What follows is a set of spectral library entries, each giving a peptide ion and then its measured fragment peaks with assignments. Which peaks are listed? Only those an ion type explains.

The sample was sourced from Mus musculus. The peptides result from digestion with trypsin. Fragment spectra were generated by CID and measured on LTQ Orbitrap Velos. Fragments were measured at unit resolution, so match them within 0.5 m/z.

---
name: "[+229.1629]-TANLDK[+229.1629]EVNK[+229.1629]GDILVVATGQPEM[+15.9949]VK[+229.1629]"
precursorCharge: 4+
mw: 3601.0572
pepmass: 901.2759
peaks:
- [424.8, 15, "y5(2+)"]
- [622.5, 3, "y3"]
- [734.0, 15, "b14(3+)"]
- [744.4, 4, "b5"]
- [751.5, 3, "y4"]
- [766.8, 19, "b15(3+)"]
- [799.9, 33, "b16(3+)"]
- [823.5, 40, "b17(3+)"]
- [848.4, 53, "y5"]
- [849.5, 14, "y5 M+1"]
- [857.2, 34, "b18(3+)"]
- [876.2, 16, "b19(3+)"]
- [919.0, 100, "b20(3+)"]
- [987.2, 4, "b12(2+)"]
- [1033.4, 11, "y7"]
- [1043.3, 8, "b23(3+) or b13(2+)"]
- [1076.4, 14, "b24(3+)"]
- [1100.3, 3, "b14(2+)"]
- [1134.6, 7, "y8"]
- [1149.7, 11, "b15(2+)"]
- [1205.6, 3, "y9"]
- [1234.8, 7, "b17(2+)"]
- [1285.4, 5, "b18(2+)"]
- [1313.7, 8, "b19(2+)"]
- [1377.8, 40, "b20(2+)"]
Conf.: 99%

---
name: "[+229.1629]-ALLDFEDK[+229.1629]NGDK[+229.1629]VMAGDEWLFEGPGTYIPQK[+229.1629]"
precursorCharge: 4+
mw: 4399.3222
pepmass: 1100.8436
peaks:
- [376.4, 3, "y1"]
- [566.8, 3, "y8(2+)"]
- [595.4, 3, "y9(2+)"]
- [601.4, 27, "y3"]
- [602.4, 8, "y3 M+1"]
- [714.4, 8, "y4"]
- [715.5, 3, "y4 M+1"]
- [836.7, 9, "b17(3+)"]
- [877.7, 6, "y5"]
- [878.6, 4, "y5 M+1"]
- [978.8, 9, "y6"]
- [1028.5, 12, "b21(3+)"]
- [1071.6, 44, "b22(3+)"]
- [1090.4, 10, "b23(3+)"]
- [1132.7, 8, "y8"]
- [1133.7, 3, "y8 M+1"]
- [1189.7, 5, "y9"]
- [1230.0, 33, "b27(3+)"]
- [1254.5, 8, "b17(2+)"]
- [1267.8, 100, "b28(3+)"]
- [1465.7, 3, "y11"]
- [1542.0, 6, "b21(2+)"]
- [1635.1, 8, "b23(2+)"]
Conf.: 99%

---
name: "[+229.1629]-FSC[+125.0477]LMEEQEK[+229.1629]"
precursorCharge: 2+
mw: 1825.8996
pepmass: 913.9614
peaks:
- [376.2, 57, "y1"]
- [464.4, 15, "b2"]
- [505.4, 23, "y2"]
- [633.3, 74, "y3"]
- [664.5, 15, "a3"]
- [692.3, 54, "b3"]
- [762.4, 79, "y4"]
- [763.6, 26, "y4 M+1"]
- [805.4, 57, "b4"]
- [891.3, 100, "y5"]
- [892.5, 58, "y5 M+1"]
- [905.0, 57, "precursor-H2O(2+)"]
- [936.4, 41, "b5"]
- [937.4, 24, "b5 M+1"]
- [1022.6, 78, "y6"]
- [1065.4, 76, "b6"]
- [1135.5, 40, "y7"]
- [1194.5, 82, "b7"]
- [1195.6, 21, "b7 M+1"]
- [1322.6, 44, "b8"]
- [1363.5, 45, "y8"]
- [1432.7, 17, "y9-H2O"]
- [1450.6, 85, "y9"]
- [1451.5, 93, "b9"]
- [1452.6, 28, "b9 M+1"]
Conf.: 99%

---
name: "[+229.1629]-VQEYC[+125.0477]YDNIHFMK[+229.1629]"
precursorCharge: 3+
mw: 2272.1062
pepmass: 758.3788
peaks:
- [376.3, 24, "y1"]
- [396.4, 49, "y4(2+)"]
- [507.3, 63, "y2"]
- [508.3, 28, "y2 M+1"]
- [510.2, 20, "y6(2+)"]
- [586.2, 21, "b3"]
- [628.3, 18, "b7(2+)"]
- [654.4, 100, "y3"]
- [655.4, 43, "y3 M+1"]
- [791.4, 58, "y4"]
- [792.4, 30, "y4 M+1"]
- [810.7, 87, "b10(2+)"]
- [884.2, 64, "b11(2+)"]
- [949.6, 18, "b12(2+)"]
- [1001.5, 11, "y6-NH3"]
- [1255.4, 21, "b7"]
- [1369.5, 24, "b8"]
- [1370.5, 24, "b8 M+1"]
Conf.: 99%

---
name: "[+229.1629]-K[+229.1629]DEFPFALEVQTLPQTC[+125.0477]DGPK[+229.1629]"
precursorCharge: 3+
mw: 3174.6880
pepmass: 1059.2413
peaks:
- [530.3, 10, "y3"]
- [600.3, 10, "y8(2+)"]
- [645.5, 6, "y4"]
- [768.7, 15, "b9(2+)"]
- [818.2, 26, "b10(2+)"]
- [873.4, 5, "y5"]
- [882.2, 21, "b11(2+)"]
- [923.9, 32, "b12-H2O(2+) or b12-NH3(2+)"]
- [932.7, 34, "b12(2+)"]
- [980.3, 100, "b13-H2O(2+)"]
- [989.4, 54, "b13(2+)"]
- [1037.7, 6, "b14(2+)"]
- [1152.4, 5, "b16(2+)"]
- [1199.5, 71, "y8"]
- [1222.8, 6, "b6"]
- [1312.7, 9, "y9"]
- [1413.7, 6, "y10"]
- [1535.7, 6, "b9"]
Conf.: 99%

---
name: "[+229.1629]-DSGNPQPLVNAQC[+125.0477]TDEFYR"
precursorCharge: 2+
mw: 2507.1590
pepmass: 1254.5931
peaks:
- [575.3, 17, "a4"]
- [596.4, 15, "y4-H2O"]
- [603.3, 66, "b4"]
- [614.3, 46, "y4"]
- [615.2, 14, "y4 M+1"]
- [800.5, 20, "a6"]
- [828.3, 100, "b6"]
- [829.3, 31, "b6 M+1"]
- [830.3, 17, "y6"]
- [1038.5, 19, "b8"]
- [1058.5, 13, "y7"]
- [1137.6, 45, "b9"]
- [1138.4, 33, "b9 M+1"]
- [1234.5, 18, "b10-NH3"]
- [1322.7, 15, "b11"]
- [1371.6, 68, "y10"]
- [1372.6, 68, "y10 M+1"]
- [1450.7, 11, "b12"]
- [1453.5, 15, "y11-NH3"]
- [1470.6, 16, "y11"]
- [1663.7, 11, "y13-NH3"]
- [1680.6, 76, "y13"]
- [1888.8, 24, "y15-NH3"]
- [1889.7, 11, "y15-NH3 M+1"]
- [1894.8, 38, "b15"]
- [1905.7, 33, "y15"]
Conf.: 99%